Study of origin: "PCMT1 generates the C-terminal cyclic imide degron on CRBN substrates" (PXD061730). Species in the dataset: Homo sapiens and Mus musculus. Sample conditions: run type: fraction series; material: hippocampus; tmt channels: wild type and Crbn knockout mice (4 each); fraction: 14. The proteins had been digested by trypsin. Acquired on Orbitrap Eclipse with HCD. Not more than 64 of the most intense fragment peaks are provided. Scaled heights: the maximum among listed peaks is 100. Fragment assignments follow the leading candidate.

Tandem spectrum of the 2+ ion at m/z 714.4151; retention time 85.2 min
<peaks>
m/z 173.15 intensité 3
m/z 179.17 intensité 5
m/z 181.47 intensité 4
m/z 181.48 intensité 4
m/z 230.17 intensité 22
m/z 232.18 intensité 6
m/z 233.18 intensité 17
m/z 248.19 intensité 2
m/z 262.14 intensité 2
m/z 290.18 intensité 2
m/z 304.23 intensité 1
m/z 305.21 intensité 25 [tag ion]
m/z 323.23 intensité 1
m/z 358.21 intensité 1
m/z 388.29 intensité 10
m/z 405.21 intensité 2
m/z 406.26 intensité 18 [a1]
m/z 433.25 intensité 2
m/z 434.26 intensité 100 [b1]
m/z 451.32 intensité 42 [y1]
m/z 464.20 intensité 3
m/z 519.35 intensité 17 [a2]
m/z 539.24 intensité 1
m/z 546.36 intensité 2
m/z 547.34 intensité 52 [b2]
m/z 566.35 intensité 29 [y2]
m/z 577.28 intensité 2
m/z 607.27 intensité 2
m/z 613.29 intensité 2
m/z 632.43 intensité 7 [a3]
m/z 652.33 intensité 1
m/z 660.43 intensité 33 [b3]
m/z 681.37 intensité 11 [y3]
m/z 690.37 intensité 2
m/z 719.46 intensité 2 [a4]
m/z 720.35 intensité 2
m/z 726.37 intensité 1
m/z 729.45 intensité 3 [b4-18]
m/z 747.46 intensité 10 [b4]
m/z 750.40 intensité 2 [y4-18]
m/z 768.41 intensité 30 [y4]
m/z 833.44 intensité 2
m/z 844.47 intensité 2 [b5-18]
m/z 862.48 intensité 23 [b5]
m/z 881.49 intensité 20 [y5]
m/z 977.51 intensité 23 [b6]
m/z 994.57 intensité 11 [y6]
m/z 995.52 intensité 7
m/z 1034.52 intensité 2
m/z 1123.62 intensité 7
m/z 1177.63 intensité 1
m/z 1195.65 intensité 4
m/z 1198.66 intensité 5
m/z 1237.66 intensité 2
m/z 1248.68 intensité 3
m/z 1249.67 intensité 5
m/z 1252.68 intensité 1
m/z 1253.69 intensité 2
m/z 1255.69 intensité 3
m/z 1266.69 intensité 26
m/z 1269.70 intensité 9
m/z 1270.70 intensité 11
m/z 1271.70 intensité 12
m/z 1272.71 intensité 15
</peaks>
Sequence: [TMTpro]-EILSDDK[TMTpro] (99%)
PTMs: a TMTpro tag on the N-terminus and a TMTpro tag on K7
Monoisotopic mass: 1426.8165 Da
Cleavages seen: 6 of 6
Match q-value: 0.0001
Observed mass: 1426.816 Da
Residues whose order the peaks leave open: none